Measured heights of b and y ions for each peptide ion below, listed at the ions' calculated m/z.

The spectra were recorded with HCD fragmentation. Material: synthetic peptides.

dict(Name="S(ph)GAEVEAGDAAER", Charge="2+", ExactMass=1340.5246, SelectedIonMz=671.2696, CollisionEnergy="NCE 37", peak_list=[(175.12, 0.260, "y1"), (225.03, 0.140, "b2"), (296.06, 0.490, "b3"), (304.16, 0.040, "y2"), (375.20, 0.070, "y3"), (425.11, 0.110, "b4"), (446.24, 0.690, "y4"), (524.18, 0.010, "b5"), (561.26, 0.070, "y5"), (618.28, 0.400, "y6"), (689.32, 0.670, "y7"), (818.36, 1.000, "y8"), (917.43, 0.630, "y9"), (1046.47, 0.520, "y10"), (1117.51, 0.010, "y11")])

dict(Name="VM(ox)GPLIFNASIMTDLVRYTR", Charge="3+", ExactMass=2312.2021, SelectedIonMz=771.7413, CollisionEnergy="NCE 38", peak_list=[(175.12, 0.740, "y1"), (247.11, 0.290, "b2"), (276.17, 0.030, "y2"), (304.13, 0.110, "b3"), (404.25, 0.230, "y6++"), (439.23, 0.100, "y3"), (512.28, 0.040, "y8++"), (634.34, 0.040, "y10++"), (677.86, 0.160, "y11++"), (713.38, 0.250, "y12++"), (770.40, 0.380, "y13++"), (807.48, 0.270, "y6"), (843.94, 1.000, "y14++"), (900.48, 0.510, "y15++"), (957.02, 0.130, "y16++"), (1005.55, 0.220, "y17++"), (1034.06, 0.600, "y18++"), (1154.60, 0.040, "y9")])

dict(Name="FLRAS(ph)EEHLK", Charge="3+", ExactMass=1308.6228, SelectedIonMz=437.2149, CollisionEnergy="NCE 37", peak_list=[(147.11, 1.000, "y1"), (199.13, 0.160, "y3++"), (209.13, 0.050, "b3++"), (260.20, 0.630, "y2"), (261.16, 0.060, "b2"), (397.26, 0.270, "y3"), (417.26, 0.150, "b3"), (488.30, 0.070, "b4"), (526.30, 0.130, "y4")])

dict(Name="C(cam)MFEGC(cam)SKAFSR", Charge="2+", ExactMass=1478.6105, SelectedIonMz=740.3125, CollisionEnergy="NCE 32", peak_list=[(175.12, 0.137, "y1"), (262.15, 0.147, "y2"), (292.08, 0.705, "b2"), (409.22, 0.168, "y3"), (428.21, 0.032, "y7++"), (439.15, 0.421, "b3"), (456.72, 0.158, "y8++"), (480.26, 0.274, "y4"), (521.24, 0.095, "y9++"), (568.19, 0.084, "b4"), (594.78, 0.442, "y10++"), (608.35, 0.116, "y5"), (625.21, 0.021, "b5"), (660.30, 0.168, "y11++"), (695.38, 0.221, "y6"), (855.41, 0.179, "y7"), (912.44, 1.000, "y8"), (1041.48, 0.653, "y9"), (1071.41, 0.032, "b9"), (1188.55, 0.800, "y10"), (1218.47, 0.021, "b10"), (1319.59, 0.053, "y11")])

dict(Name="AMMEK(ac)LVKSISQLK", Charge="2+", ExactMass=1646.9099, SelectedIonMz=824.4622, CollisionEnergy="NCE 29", peak_list=[(147.11, 0.200, "y1"), (203.08, 0.120, "b2"), (260.20, 0.240, "y2"), (334.13, 0.130, "b3"), (475.29, 0.250, "y4"), (593.38, 0.380, "y10++"), (633.27, 0.210, "b5"), (657.90, 0.200, "y11++"), (675.40, 0.540, "y6"), (723.42, 1.000, "y12++"), (746.36, 0.210, "b6"), (788.94, 0.140, "y13++"), (803.50, 0.730, "y7"), (845.43, 0.470, "b7"), (902.57, 0.620, "y8"), (1015.65, 0.400, "y9"), (1185.76, 0.160, "y10"), (1314.80, 0.210, "y11")])

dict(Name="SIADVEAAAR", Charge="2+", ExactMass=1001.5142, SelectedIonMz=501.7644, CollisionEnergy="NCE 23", peak_list=[(175.12, 0.020, "y1"), (201.12, 0.610, "b2"), (246.16, 0.030, "y2"), (272.16, 0.140, "b3"), (308.67, 0.020, "y6++"), (317.19, 0.050, "y3"), (387.19, 0.110, "b4"), (388.23, 0.110, "y4"), (401.71, 0.080, "y8++"), (486.26, 0.060, "b5"), (517.27, 0.310, "y5"), (615.30, 0.020, "b6"), (616.34, 0.140, "y6"), (731.37, 0.250, "y7"), (802.41, 1.000, "y8")])

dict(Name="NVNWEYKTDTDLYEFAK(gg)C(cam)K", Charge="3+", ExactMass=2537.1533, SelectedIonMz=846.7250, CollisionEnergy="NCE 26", peak_list=[(147.11, 0.120, "y1"), (214.12, 0.670, "b2"), (307.14, 0.280, "y2"), (328.16, 0.260, "b3"), (384.20, 0.100, "y5++"), (514.24, 0.110, "b4"), (530.25, 0.180, "y7++"), (549.28, 0.420, "y3"), (620.32, 0.490, "y4"), (643.28, 0.110, "b5"), (644.31, 0.090, "y9++"), (683.80, 0.210, "b11++"), (740.34, 0.160, "b12++"), (767.39, 1.000, "y5"), (896.43, 0.990, "y6"), (948.45, 0.190, "y14++"), (1012.97, 0.210, "y15++"), (1059.49, 0.760, "y7"), (1106.01, 0.170, "y16++"), (1163.03, 0.360, "y17++"), (1172.58, 0.120, "y8"), (1366.59, 0.220, "b11"), (1479.68, 0.180, "b12"), (1604.73, 0.090, "y12")])

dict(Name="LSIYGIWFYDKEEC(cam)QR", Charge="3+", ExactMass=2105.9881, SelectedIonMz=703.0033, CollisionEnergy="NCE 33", peak_list=[(175.12, 0.270, "y1"), (201.12, 0.750, "b2"), (303.18, 0.030, "y2"), (314.21, 0.060, "b3"), (425.20, 0.100, "y6++"), (463.21, 0.220, "y3"), (482.71, 0.070, "y7++"), (534.29, 0.040, "b5"), (564.24, 0.180, "y8++"), (592.25, 0.310, "y4"), (637.78, 0.460, "y9++"), (693.86, 0.030, "b11++"), (721.29, 0.360, "y5"), (730.82, 0.970, "y10++"), (787.36, 0.180, "y11++"), (815.87, 1.000, "y12++"), (849.39, 0.610, "y6"), (897.40, 0.970, "y13++"), (953.94, 0.240, "y14++"), (964.42, 0.650, "y7"), (997.46, 0.240, "y15++"), (1127.48, 0.840, "y8"), (1274.55, 0.630, "y9"), (1460.63, 0.370, "y10")])

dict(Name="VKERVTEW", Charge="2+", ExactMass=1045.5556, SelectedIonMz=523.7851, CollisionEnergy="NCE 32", peak_list=[(205.10, 0.400, "y1"), (228.17, 0.070, "b2"), (257.16, 0.020, "b4++"), (334.14, 0.020, "y2"), (357.21, 0.040, "b3"), (421.74, 0.170, "b7++"), (474.25, 0.550, "y7++"), (513.31, 0.070, "b4"), (612.38, 0.070, "b5"), (690.36, 0.140, "y5"), (713.43, 0.150, "b6"), (819.40, 1.000, "y6"), (842.47, 0.630, "b7"), (947.49, 0.290, "y7")])

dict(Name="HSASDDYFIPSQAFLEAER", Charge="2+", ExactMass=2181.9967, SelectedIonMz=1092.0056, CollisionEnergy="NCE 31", peak_list=[(175.12, 0.080, "y1"), (225.10, 0.330, "b2"), (296.14, 0.060, "b3"), (304.16, 0.020, "y2"), (375.20, 0.090, "y3"), (383.17, 0.040, "b4"), (498.19, 0.090, "b5"), (504.24, 0.050, "y4"), (613.22, 0.160, "b6"), (617.33, 0.040, "y5"), (764.39, 0.040, "y6"), (776.28, 0.100, "b7"), (835.43, 0.040, "y7"), (923.35, 0.220, "b8"), (963.49, 0.020, "y8"), (1036.44, 0.270, "b9"), (1050.52, 0.030, "y9"), (1147.57, 1.000, "y10"), (1260.66, 0.170, "y11"), (1407.73, 0.130, "y12"), (1570.79, 0.110, "y13"), (1685.82, 0.050, "y14"), (1800.84, 0.010, "y15"), (1887.88, 0.050, "y16"), (1958.91, 0.050, "y17")])

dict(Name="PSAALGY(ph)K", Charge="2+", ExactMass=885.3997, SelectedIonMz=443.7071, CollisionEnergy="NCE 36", peak_list=[(147.11, 0.190, "y1"), (185.09, 0.270, "b2"), (256.13, 0.150, "b3"), (327.17, 0.080, "b4"), (390.14, 0.480, "y2"), (447.16, 1.000, "y3"), (560.25, 0.480, "y4"), (631.29, 0.290, "y5"), (702.32, 0.220, "y6"), (789.35, 0.390, "y7")])

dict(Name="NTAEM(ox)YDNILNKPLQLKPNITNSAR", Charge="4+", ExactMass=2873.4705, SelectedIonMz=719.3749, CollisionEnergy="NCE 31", peak_list=[(175.12, 0.110, "y1"), (216.10, 0.470, "b2"), (287.14, 0.080, "b3"), (333.19, 0.020, "y3"), (416.18, 0.040, "b4"), (436.73, 0.170, "y8++"), (447.23, 0.030, "y4"), (484.62, 0.030, "y13+++"), (500.78, 0.100, "y9++"), (548.28, 0.110, "y5"), (557.32, 0.020, "y10++"), (563.21, 0.010, "b5"), (565.33, 0.030, "y15+++"), (603.02, 0.050, "y16+++"), (621.35, 0.050, "y11++"), (640.72, 0.020, "y17+++"), (661.36, 0.050, "y6"), (677.89, 0.040, "y12++"), (678.73, 0.030, "y18+++"), (717.07, 0.090, "y19+++"), (726.42, 0.520, "y13++"), (771.43, 0.140, "y20+++"), (775.41, 0.070, "y7"), (776.41, 0.030, "b20+++"), (790.47, 0.070, "y14++"), (820.44, 0.100, "y21+++"), (847.49, 0.240, "y15++"), (863.45, 0.100, "y22+++"), (872.46, 1.000, "y8"), (887.13, 0.090, "y23+++"), (904.03, 0.240, "y16++"), (960.57, 0.050, "y17++"), (1000.55, 0.120, "y9"), (1017.59, 0.080, "y18++"), (1075.11, 0.070, "y19++"), (1113.64, 0.060, "y10"), (1156.64, 0.060, "y20++"), (1241.70, 0.020, "y11"), (1451.83, 0.060, "y13")])

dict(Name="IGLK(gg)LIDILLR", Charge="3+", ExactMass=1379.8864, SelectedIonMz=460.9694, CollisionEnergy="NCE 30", peak_list=[(171.11, 0.050, "b2"), (175.12, 0.120, "y1"), (201.15, 0.020, "y3++"), (257.69, 0.020, "y4++"), (284.20, 0.020, "b3"), (288.20, 0.150, "y2"), (401.29, 0.440, "y3"), (514.37, 0.320, "y4"), (526.33, 0.180, "b4"), (549.36, 0.030, "y8++"), (605.90, 0.020, "y9++"), (629.40, 1.000, "y5"), (639.42, 0.460, "b5"), (742.48, 0.150, "y6"), (752.50, 0.050, "b6"), (855.57, 0.080, "y7"), (867.53, 0.150, "b7"), (980.61, 0.010, "b8")])